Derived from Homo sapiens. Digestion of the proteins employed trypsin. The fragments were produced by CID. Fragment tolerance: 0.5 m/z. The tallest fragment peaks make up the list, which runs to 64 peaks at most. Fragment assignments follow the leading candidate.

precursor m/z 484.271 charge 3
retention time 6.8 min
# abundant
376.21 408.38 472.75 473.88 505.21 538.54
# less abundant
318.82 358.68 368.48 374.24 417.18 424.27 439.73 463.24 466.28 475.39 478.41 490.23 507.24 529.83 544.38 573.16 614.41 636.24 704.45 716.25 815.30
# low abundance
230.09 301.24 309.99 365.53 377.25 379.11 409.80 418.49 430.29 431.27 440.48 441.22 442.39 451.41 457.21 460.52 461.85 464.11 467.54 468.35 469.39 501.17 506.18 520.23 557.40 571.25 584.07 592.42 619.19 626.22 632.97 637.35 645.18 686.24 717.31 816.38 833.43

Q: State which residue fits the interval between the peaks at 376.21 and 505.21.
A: The step is 129.00; glutamate (E) has residue mass 129.04 and matches it.

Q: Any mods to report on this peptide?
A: Yes, the peptide carries a TMT 6/10/11-plex tag on the N-terminus and a TMT 6/10/11-plex tag on K9.

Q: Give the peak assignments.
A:
mz,ion
376.21,y1 +K(tmt)
505.21,y2 +E
636.24,y3 +M
318.82,y3++
645.18,b4
716.25,b5 +A
358.68,b5++
815.30,b6 +V
408.38,b6++
538.54,b8++ +ME
619.19,y3-NH3
430.29,y6-H2O++
478.41,precursor-H2O+++
377.25,y1 isotope
506.18,y2 isotope
637.35,y3 isotope
816.38,b6 isotope

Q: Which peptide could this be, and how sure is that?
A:
1. (tmt)-TDQAAVMEK(tmt), 0.98

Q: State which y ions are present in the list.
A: y1, y2 and y3.

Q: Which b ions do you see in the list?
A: b4, b5, b6 and b8.

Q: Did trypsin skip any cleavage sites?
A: No missed sites.